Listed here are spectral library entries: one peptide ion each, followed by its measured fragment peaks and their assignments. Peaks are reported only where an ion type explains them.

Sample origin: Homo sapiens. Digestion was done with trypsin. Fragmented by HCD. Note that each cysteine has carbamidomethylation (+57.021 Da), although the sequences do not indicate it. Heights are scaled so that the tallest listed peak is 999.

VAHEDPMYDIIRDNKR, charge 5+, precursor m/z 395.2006
104.053 369 immonium M
110.072 110 immonium H
136.076 999 immonium Y
153.102 70 b2-H2O
175.119 325 y1
200.619 130 y3-NH3++
209.104 105 int. AH
209.132 227 y3++
276.624 103 b5++
279.096 107 int. YD
303.214 75 y2
305.522 49 y7+++
308.171 69 b3
325.150 97 b6++
338.146 65 int. AHE
344.697 60 y5++
364.123 40 int. HED-H2O
382.136 103 int. HED
385.218 44 int. IRD
392.721 69 y6-NH3++
398.218 83 y9+++
401.238 476 y6++
417.261 78 y3
437.215 40 b4
449.267 50 y7-NH3++
453.173 312 int. AHED
457.781 527 y7++
474.249 85 y11+++
498.305 67 int. DIIR
506.782 81 y8-NH3++
515.294 801 y8++
532.286 41 y4
534.228 110 b5-H2O
552.241 205 b5
588.316 72 y9-NH3++
596.826 834 y9++
649.295 167 b6
662.347 129 y10++
662.848 140 y10++ 13C
780.333 137 b7
Match confidence: 0.99

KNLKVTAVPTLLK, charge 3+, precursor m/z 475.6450
129.103 999 y1-H2O
130.087 145 y1-NH3
147.113 267 y1
226.119 70 b2-NH3
242.187 51 y2-H2O
260.197 117 y2
286.195 313 y5++
294.181 81 int. PTL-H2O
312.192 129 int. PTL
356.229 86 b3
373.282 43 y3
378.243 43 b7++
425.276 68 int. PTLL
469.972 87 prec-NH3+++
484.325 94 b4
553.373 73 y5-H2O
565.381 51 b5-H2O
571.382 751 y5
583.392 61 b5
648.918 58 y12++
670.450 73 y6
741.489 82 y7
755.478 99 b7
842.536 101 y8
854.549 74 b8
Match confidence: 0.99

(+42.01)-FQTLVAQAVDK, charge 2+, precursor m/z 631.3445
120.081 229 immonium F
129.103 50 y1-H2O
147.113 49 y1
162.091 254 a1
190.086 314 b1
200.103 53 int. AQ
215.139 51 int. TL
262.140 220 y2
271.140 78 int. AQA
290.149 40 a2
299.173 33 int. VAQ
318.145 406 b2
361.204 53 y3
370.207 150 int. VAQA
401.183 709 b3-H2O
419.193 300 b3
432.243 153 y4
514.266 342 b4-H2O
527.800 249 y10-H2O++
532.277 87 b4
543.283 55 y5-NH3
560.304 217 y5
613.333 73 b5-H2O
730.410 999 y7
843.494 347 y8
944.545 519 y9
Match confidence: 0.99

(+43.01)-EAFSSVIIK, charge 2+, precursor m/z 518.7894
102.055 458 immonium E
120.081 667 immonium F
129.102 104 y1-H2O
130.086 83 y1-NH3
145.061 413 a1
147.113 192 y1
173.056 999 b1
187.108 22 int. SV
191.118 56 int. AF-CO
199.180 42 int. II-CO
207.113 51 int. FS-CO
213.159 25 int. VI
219.113 27 int. AF
227.175 29 int. II
235.108 37 int. FS
242.187 29 y2-H2O
244.093 256 b2
256.129 131 int. SSV-H2O
260.197 204 y2
274.140 152 int. SSV
300.191 64 int. SVI
304.129 42 int. FSS-H2O
306.145 19 int. AFS
322.138 23 int. FSS
373.281 168 y3
387.223 174 int. SSVI
391.162 31 b3
421.208 44 int. FSSV
472.349 37 y4
559.382 140 y5
646.414 391 y6
775.468 19 y7-H2O
793.482 177 y7
864.519 141 y8
Match confidence: 0.99